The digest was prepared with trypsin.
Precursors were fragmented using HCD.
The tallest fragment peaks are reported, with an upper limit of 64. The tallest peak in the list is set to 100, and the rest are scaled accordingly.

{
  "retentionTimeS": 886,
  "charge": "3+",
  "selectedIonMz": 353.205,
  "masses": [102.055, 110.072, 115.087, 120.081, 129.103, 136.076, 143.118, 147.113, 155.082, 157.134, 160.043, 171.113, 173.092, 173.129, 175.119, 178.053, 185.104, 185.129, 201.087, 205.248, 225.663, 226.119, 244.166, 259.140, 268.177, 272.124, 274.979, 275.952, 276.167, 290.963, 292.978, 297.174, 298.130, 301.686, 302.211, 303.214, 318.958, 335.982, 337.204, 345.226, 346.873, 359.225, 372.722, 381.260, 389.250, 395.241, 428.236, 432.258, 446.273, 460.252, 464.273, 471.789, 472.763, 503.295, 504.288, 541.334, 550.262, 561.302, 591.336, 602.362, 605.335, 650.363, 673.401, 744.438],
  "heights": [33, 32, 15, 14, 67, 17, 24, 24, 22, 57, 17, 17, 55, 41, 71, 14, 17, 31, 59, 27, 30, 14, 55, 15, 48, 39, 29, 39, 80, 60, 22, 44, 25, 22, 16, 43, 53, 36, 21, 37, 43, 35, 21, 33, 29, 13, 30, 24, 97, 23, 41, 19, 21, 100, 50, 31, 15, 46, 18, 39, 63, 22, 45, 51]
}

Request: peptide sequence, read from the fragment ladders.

The precursor ion at m/z 353.205 carries charge 3+, so its neutral mass is 1056.593 Da.

y ladder from the C-terminus, baseline water + proton = 19.018:
y1 175.119: +156.101 = R
y2 303.214: +128.095 = K
y3 432.258: +129.044 = E
y4 503.295: +71.037 = A
y5 602.362: +99.067 = V
y6 673.401: +71.039 = A
y7 744.438: +71.037 = A
MH+ exceeds the last y ion by 313.16, corresponding to unidentified residues

From these steps alone: (313.16 Da)AAVAEKR.

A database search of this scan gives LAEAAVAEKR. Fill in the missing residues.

313.16: LAE, 313.164 by calculation
Peptide mass: 1056.593 Da (calculated).

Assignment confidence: 0.99
Annotation: y(4) at 503.295, y(1) at 175.119, a(2) at 157.134, y(7) at 744.438, y(6) at 673.401, y(2) at 303.214, AEA internal at 272.124, y(5) at 602.362, immonium E at 102.055, b(2) at 185.129, y(8)-H2O++ at 428.236, y(3) at 432.258, y(5)++ at 301.686, y(9)++ at 472.763, y(7)++ at 372.722, y(6)++ at 337.204